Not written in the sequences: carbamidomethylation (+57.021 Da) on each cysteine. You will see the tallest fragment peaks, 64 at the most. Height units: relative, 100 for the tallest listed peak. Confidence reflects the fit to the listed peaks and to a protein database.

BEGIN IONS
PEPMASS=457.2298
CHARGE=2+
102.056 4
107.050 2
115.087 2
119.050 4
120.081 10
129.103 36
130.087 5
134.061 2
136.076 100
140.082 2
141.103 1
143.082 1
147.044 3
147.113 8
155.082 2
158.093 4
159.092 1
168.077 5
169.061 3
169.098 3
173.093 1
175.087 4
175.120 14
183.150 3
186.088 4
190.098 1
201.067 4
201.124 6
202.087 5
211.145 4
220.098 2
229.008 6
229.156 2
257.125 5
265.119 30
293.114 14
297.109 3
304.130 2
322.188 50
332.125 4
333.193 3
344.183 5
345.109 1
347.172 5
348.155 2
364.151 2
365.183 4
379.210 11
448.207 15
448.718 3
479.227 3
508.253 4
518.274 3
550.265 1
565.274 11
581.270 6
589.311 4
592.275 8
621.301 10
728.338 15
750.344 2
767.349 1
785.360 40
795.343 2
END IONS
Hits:
#1 KGFGSDFR: 99%
Modifications: none | Calculated mass: 912.4454 Da | Error: -0.3 ppm | Bond coverage: 5 of 7 | Taxon: Mus musculus | Measured neutral mass: 912.445 Da | Residues whose order the peaks leave open: G4-D6
Peak labels: {"120.08": "immonium F", "158.09": "y(1)-NH3", "169.10": "b(2)-NH3", "175.12": "y(1)", "322.19": "y(2)", "333.19": "b(3)", "448.72": "p-NH3++", "581.27": "y(5)", "592.28": "b(6)", "728.34": "y(6)", "767.35": "y(7)-H2O", "785.36": "y(7)"}

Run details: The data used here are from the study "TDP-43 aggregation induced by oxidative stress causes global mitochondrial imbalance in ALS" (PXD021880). Sample from Mus musculus. The proteins were cleaved with trypsin. These spectra were measured on Q Exactive HF. Multiply charged fragments may be listed at their singly charged m/z, since the data were charge-deconvoluted.